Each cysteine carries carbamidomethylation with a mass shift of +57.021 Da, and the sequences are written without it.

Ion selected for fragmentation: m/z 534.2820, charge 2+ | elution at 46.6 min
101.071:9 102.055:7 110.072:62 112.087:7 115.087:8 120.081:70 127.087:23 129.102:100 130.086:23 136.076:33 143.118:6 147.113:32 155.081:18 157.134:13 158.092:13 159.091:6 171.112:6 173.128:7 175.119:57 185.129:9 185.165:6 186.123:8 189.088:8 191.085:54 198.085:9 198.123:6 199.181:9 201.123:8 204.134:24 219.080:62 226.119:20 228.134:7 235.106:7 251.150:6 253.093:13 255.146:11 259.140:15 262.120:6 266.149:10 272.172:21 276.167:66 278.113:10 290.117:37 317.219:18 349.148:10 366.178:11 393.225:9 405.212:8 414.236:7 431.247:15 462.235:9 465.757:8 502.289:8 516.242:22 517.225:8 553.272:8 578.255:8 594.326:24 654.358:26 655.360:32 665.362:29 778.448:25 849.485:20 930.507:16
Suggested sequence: M(ox)AALAYNLGK
Confidence: 99%
Mods: oxidation on M1
Chemical formula: C47H78N12O14S
Calculated mass: 1066.5481 Da
Mass error: +1.2 ppm
Matched intensity: 45%
Backbone bonds with an ion: 7 of 9
Source protein: N-acetylneuraminate (7)9-O-acetyltransferase (CASD1, Q96PB1)
Position in protein: 1-10
Protein's organism: Homo sapiens
Measured neutral mass: 1066.549 Da
Order not shown by the fragments: M1-A2, Y6-N7
Peaks accounted for: 129.102 -> y1-H2O, 130.086 -> y1-NH3, 136.076 -> imm Y, 147.113 -> y1, 155.081 -> b2-CH4SO, 186.123 -> y2-H2O, 191.085 -> a2, 204.134 -> y2, 219.080 -> b2, 226.119 -> b3-CH4SO, 262.120 -> a3, 290.117 -> b3, 317.219 -> y3, 349.148 -> AYN internal, 414.236 -> y4-NH3, 462.235 -> LAYN internal, 594.326 -> y5, 665.362 -> y6, 778.448 -> y7, 849.485 -> y8

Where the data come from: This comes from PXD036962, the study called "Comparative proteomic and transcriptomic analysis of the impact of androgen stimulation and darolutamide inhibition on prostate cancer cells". The origin of the sample is Homo sapiens. Recorded for this sample: strain: VCaP; material: prostate cancer cell line. enzyme=trypsin. How were the spectra acquired? On Q Exactive Plus, using HCD.